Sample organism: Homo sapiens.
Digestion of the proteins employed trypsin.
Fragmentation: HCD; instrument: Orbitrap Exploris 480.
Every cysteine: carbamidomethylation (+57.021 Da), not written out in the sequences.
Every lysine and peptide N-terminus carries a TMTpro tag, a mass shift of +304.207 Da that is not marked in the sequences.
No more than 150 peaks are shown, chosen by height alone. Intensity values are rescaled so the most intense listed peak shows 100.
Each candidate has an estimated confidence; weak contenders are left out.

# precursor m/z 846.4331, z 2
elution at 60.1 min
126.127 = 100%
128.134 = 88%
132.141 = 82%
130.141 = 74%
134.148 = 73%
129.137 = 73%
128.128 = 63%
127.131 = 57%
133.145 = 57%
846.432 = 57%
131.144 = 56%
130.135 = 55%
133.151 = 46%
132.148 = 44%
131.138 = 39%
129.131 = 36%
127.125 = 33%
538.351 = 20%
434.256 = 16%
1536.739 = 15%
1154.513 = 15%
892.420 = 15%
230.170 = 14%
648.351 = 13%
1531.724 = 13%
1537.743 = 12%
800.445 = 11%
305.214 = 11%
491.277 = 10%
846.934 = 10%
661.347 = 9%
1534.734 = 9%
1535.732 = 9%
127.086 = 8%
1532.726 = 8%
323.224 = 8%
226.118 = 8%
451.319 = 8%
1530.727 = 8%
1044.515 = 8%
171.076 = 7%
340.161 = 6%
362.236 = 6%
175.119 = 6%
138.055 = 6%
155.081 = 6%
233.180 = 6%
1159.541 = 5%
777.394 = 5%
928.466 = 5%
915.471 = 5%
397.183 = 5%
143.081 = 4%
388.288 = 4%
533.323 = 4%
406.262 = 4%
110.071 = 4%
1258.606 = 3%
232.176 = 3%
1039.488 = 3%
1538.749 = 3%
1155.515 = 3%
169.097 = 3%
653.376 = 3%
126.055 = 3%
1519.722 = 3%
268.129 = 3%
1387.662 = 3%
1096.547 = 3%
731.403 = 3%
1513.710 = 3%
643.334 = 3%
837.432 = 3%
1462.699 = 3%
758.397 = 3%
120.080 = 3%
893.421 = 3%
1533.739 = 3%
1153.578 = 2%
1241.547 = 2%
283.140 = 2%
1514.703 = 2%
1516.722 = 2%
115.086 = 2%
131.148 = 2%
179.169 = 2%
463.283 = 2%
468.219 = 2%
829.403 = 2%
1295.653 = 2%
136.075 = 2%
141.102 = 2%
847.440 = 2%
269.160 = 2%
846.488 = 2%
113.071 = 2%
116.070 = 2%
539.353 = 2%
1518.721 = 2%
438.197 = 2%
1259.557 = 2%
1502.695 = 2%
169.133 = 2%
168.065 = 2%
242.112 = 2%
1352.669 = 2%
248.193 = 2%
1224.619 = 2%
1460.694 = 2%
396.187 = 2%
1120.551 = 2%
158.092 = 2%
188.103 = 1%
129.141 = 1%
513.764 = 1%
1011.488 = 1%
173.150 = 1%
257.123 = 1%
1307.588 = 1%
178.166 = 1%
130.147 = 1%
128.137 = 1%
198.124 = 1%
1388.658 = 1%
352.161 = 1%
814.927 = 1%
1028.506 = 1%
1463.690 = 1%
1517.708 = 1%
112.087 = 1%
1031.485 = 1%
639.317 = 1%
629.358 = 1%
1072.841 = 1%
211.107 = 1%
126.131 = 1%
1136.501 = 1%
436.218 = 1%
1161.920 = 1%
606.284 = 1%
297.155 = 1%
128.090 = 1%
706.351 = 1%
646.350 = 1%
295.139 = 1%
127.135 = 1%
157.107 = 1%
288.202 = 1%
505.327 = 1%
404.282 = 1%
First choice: EVDEDFDSK (confidence 99%)
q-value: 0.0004
Protein: EF-hand domain-containing protein D2 (EFHD2, Q96C19)
Residues: 139-147
Taxon: Homo sapiens
Assigned peaks: 120.080 -> imm(F), 126.127 -> tag reporter, 126.131 -> tag reporter, 127.125 -> tag reporter, 127.131 -> tag reporter, 127.135 -> tag reporter, 128.128 -> tag reporter, 128.134 -> tag reporter, 128.137 -> tag reporter, 129.131 -> tag reporter, 129.137 -> tag reporter, 129.141 -> tag reporter, 130.135 -> tag reporter, 130.141 -> tag reporter, 130.147 -> tag reporter, 131.138 -> tag reporter, 131.144 -> tag reporter, 131.148 -> tag reporter, 132.141 -> tag reporter, 132.148 -> tag reporter, 133.145 -> tag reporter, 133.151 -> tag reporter, 134.148 -> tag reporter, 305.214 -> intact tag, 406.262 -> a1, 434.256 -> b1, 451.319 -> y1, 505.327 -> a2, 533.323 -> b2, 538.351 -> y2, 539.353 -> y2 isotope, 648.351 -> b3, 653.376 -> y3, 777.394 -> b4, 800.445 -> y4, 837.432 -> precursor-H2O++, 846.432 -> precursor++, 846.934 -> precursor++ isotope, 847.440 -> precursor++ 2nd isotope, 892.420 -> b5, 893.421 -> b5 isotope, 915.471 -> y5, 1011.488 -> a6, 1039.488 -> b6, 1044.515 -> y6, 1136.501 -> b7-H2O, 1154.513 -> b7, 1155.515 -> b7 isotope, 1159.541 -> y7, 1241.547 -> b8, 1258.606 -> y8